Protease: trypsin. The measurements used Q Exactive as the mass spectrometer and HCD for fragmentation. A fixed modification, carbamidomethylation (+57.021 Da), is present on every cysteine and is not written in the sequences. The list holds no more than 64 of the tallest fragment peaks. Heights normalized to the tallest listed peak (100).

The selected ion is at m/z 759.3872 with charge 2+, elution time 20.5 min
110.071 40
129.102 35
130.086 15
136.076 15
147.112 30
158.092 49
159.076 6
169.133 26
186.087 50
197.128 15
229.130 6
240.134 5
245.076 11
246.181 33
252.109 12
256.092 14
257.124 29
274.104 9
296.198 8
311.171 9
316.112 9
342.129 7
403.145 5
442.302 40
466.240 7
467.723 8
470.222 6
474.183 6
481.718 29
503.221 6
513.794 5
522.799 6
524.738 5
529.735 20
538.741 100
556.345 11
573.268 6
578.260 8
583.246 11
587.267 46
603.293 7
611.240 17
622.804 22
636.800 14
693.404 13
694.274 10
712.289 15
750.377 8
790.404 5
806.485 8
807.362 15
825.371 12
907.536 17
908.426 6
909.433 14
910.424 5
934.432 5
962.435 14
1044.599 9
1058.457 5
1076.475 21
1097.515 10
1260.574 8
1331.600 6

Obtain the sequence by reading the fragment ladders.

Converting the precursor at m/z 759.3872 (2+) to neutral mass gives 1516.760 Da.

y ladder (C-terminus first), start = water + proton (19.018):
y1 147.112: +128.094 = K
y2 246.181: +99.069 = V
y4 442.302: +196.121 = tentatively P + V, order unknown
y5 556.345: +114.043 = N
y6 693.404: +137.059 = H
y7 806.485: +113.081 = L/I
y8 907.536: +101.051 = T
y9 1044.599: +137.063 = H
From the last y ion up to MH+: 473.17 = residues not identified by this step

b series | from N-terminus | start H+ (1.007):
b2 159.076: +158.069 = tentatively A + S, or G + T, order unknown
b3 274.104: +115.028 = D
b4 403.145: +129.041 = E
b5 474.183: +71.038 = A
b6 611.240: +137.057 = H
b7 712.289: +101.049 = T
b8 825.371: +113.082 = L/I
b9 962.435: +137.064 = H
b10 1076.475: +114.040 = N

From these steps alone: [158.069]DEAHTLHN[196.121]VK. L is written for L/I.

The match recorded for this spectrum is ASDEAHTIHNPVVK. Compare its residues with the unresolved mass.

AS weighs 158.069, for the gap of 158.069.
PV weighs 196.121, for the gap of 196.121.
The peptide's calculated mass is 1516.763 Da.

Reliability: 99%
Peak assignments:
mz,ion
110.071,Imm-H
129.102,y1-H2O
130.086,y1-NH3
147.112,y1
159.076,b2
169.133,internal PV-CO
197.128,internal PV
245.076,internal DE
246.181,y2
252.109,internal HN
256.092,b3-H2O
274.104,b3
296.198,internal PVV
311.171,internal NPV
316.112,internal DEA
403.145,b4
442.302,y4
466.240,internal TIHN
474.183,b5
481.718,b9++
513.794,y9-H2O++
522.799,y9++
529.735,b10-H2O++
538.741,b10++
556.345,y5
578.260,b11-H2O++
583.246,a6
587.267,b11++
611.240,b6
636.800,b12++
693.404,y6
694.274,b7-H2O
712.289,b7
750.377,precursor-H2O++
806.485,y7
807.362,b8-H2O
825.371,b8
907.536,y8
934.432,a9
962.435,b9
1044.599,y9
1058.457,b10-H2O
1076.475,b10